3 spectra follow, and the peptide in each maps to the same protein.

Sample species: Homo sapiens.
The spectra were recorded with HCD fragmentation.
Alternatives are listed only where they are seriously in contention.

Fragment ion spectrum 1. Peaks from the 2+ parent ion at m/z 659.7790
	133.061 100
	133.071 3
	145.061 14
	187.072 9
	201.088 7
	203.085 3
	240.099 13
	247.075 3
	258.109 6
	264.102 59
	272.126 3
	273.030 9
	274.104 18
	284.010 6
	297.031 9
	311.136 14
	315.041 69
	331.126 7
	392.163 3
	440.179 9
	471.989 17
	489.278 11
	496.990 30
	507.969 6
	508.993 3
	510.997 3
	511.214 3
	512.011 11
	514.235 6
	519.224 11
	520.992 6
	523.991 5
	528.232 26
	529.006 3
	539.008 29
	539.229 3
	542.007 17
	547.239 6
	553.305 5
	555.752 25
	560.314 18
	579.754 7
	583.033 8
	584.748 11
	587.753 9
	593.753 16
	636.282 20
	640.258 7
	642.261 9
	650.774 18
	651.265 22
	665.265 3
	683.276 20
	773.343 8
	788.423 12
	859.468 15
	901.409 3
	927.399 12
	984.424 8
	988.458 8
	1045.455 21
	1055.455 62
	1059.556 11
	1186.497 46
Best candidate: SGEGSQHPFGAMN - 0.99
Annotated peaks:
	133.061 100 [y1]
	133.071 3 [?]
	145.061 14 [b2]
	187.072 9 [internal-GE]
	201.088 7 [?]
	203.085 3 [internal-AM]
	240.099 13 [?]
	247.075 3 [y2-NH3]
	258.109 6 [?]
	264.102 59 [y2]
	272.126 3 [?]
	273.030 9 [?]
	274.104 18 [b3]
	284.010 6 [?]
	297.031 9 [?]
	311.136 14 [?]
	315.041 69 [?]
	331.126 7 [b4]
	392.163 3 [y4]
	440.179 9 [?]
	471.989 17 [?]
	489.278 11 [?]
	496.990 30 [?]
	507.969 6 [?]
	508.993 3 [?]
	510.997 3 [?]
	511.214 3 [?]
	512.011 11 [?]
	514.235 6 [?]
	519.224 11 [b11-H2O++]
	520.992 6 [?]
	523.991 5 [?]
	528.232 26 [b11++]
	529.006 3 [?]
	539.008 29 [?]
	539.229 3 [y5]
	542.007 17 [?]
	547.239 6 [?]
	553.305 5 [?]
	555.752 25 [?]
	560.314 18 [?]
	579.754 7 [?]
	583.033 8 [?]
	584.748 11 [b12-H2O++]
	587.753 9 [y11++]
	593.753 16 [b12++]
	636.282 20 [y6]
	640.258 7 [?]
	642.261 9 [?]
	650.774 18 [precursor-H2O++]
	651.265 22 [precursor-NH3++]
	665.265 3 [b7-H2O]
	683.276 20 [b7]
	773.343 8 [y7]
	788.423 12 [?]
	859.468 15 [?]
	901.409 3 [y8]
	927.399 12 [b9]
	984.424 8 [b10]
	988.458 8 [?]
	1045.455 21 [y10]
	1055.455 62 [b11]
	1059.556 11 [?]
	1186.497 46 [b12]

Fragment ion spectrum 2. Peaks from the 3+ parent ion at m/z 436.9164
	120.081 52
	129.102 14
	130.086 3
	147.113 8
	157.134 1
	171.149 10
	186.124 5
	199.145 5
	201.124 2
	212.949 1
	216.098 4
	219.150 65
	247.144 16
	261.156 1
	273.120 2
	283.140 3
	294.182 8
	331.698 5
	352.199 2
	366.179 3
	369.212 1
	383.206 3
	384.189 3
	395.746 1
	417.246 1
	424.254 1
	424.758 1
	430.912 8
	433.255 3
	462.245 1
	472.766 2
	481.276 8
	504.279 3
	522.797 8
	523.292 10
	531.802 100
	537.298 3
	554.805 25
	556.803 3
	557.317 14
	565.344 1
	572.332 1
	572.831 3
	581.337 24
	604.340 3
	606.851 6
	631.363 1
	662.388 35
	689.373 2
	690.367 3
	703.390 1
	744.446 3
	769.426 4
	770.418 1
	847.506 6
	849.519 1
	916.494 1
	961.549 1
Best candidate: FVTNGKPSAIFK - 0.99
Annotated peaks:
	120.081 52 [imm. F]
	129.102 14 [y1-H2O]
	130.086 3 [y1-NH3]
	147.113 8 [y1]
	157.134 1 [?]
	171.149 10 [?]
	186.124 5 [internal-GK]
	199.145 5 [?]
	201.124 2 [internal-VT]
	212.949 1 [?]
	216.098 4 [internal-TN]
	219.150 65 [a2]
	247.144 16 [b2]
	261.156 1 [?]
	273.120 2 [internal-TNG]
	283.140 3 [?]
	294.182 8 [y2]
	331.698 5 [y6++]
	352.199 2 [?]
	366.179 3 [?]
	369.212 1 [internal-PSAI]
	383.206 3 [?]
	384.189 3 [?]
	395.746 1 [y7++]
	417.246 1 [?]
	424.254 1 [y8++]
	424.758 1 [y8++ M+1]
	430.912 8 [precursor-H2O+++]
	433.255 3 [?]
	462.245 1 [?]
	472.766 2 [y9-NH3++]
	481.276 8 [y9++]
	504.279 3 [?]
	522.797 8 [y10-H2O++]
	523.292 10 [y10-NH3++]
	531.802 100 [y10++]
	537.298 3 [?]
	554.805 25 [?]
	556.803 3 [?]
	557.317 14 [?]
	565.344 1 [?]
	572.332 1 [y11-H2O++]
	572.831 3 [?]
	581.337 24 [y11++]
	604.340 3 [?]
	606.851 6 [?]
	631.363 1 [?]
	662.388 35 [y6]
	689.373 2 [?]
	690.367 3 [?]
	703.390 1 [?]
	744.446 3 [?]
	769.426 4 [?]
	770.418 1 [?]
	847.506 6 [y8]
	849.519 1 [?]
	916.494 1 [?]
	961.549 1 [y9]

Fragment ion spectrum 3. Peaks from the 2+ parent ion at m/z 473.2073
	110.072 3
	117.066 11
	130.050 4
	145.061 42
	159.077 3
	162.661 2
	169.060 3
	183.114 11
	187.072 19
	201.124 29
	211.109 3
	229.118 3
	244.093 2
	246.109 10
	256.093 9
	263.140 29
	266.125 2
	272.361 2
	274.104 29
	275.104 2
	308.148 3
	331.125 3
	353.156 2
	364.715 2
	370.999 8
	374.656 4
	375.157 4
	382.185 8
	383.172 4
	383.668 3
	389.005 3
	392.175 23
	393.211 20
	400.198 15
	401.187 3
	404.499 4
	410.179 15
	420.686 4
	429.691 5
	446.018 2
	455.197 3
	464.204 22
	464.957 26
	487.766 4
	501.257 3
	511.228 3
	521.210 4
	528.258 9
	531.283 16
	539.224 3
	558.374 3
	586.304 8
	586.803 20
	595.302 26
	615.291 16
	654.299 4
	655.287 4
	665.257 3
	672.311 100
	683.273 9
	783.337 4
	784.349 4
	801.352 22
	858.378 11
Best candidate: SGEGSQHPF - 0.99
Annotated peaks:
	110.072 3 [imm. H]
	117.066 11 [a2]
	130.050 4 [?]
	145.061 42 [b2]
	159.077 3 [internal-GE-CO]
	162.661 2 [?]
	169.060 3 [internal-GE-H2O]
	183.114 11 [?]
	187.072 19 [internal-GE]
	201.124 29 [?]
	211.109 3 [?]
	229.118 3 [?]
	244.093 2 [internal-GEG]
	246.109 10 [a3]
	256.093 9 [b3-H2O]
	263.140 29 [y2]
	266.125 2 [internal-QH]
	272.361 2 [?]
	274.104 29 [b3]
	275.104 2 [?]
	308.148 3 [y5++]
	331.125 3 [b4]
	353.156 2 [internal-SQH]
	364.715 2 [?]
	370.999 8 [?]
	374.656 4 [?]
	375.157 4 [?]
	382.185 8 [y3-H2O]
	383.172 4 [?]
	383.668 3 [?]
	389.005 3 [?]
	392.175 23 [y7-H2O++]
	393.211 20 [?]
	400.198 15 [y3]
	401.187 3 [?]
	404.499 4 [?]
	410.179 15 [internal-GSQH]
	420.686 4 [y8-H2O++]
	429.691 5 [y8++]
	446.018 2 [?]
	455.197 3 [?]
	464.204 22 [precursor-H2O++]
	464.957 26 [?]
	487.766 4 [?]
	501.257 3 [?]
	511.228 3 [y4-NH3]
	521.210 4 [?]
	528.258 9 [y4]
	531.283 16 [?]
	539.224 3 [?]
	558.374 3 [?]
	586.304 8 [?]
	586.803 20 [?]
	595.302 26 [?]
	615.291 16 [y5]
	654.299 4 [y6-H2O]
	655.287 4 [y6-NH3]
	665.257 3 [b7-H2O]
	672.311 100 [y6]
	683.273 9 [b7]
	783.337 4 [y7-H2O]
	784.349 4 [?]
	801.352 22 [y7]
	858.378 11 [y8]

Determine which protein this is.
Protein Hikeshi (HIKESHI, Q53FT3).

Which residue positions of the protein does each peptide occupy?
FVTNGKPSAIFK (72-83), SGEGSQHPF (89-97), SGEGSQHPFGAMN (89-101).

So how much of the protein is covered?
Sequence coverage: 25/197 residues, 13%.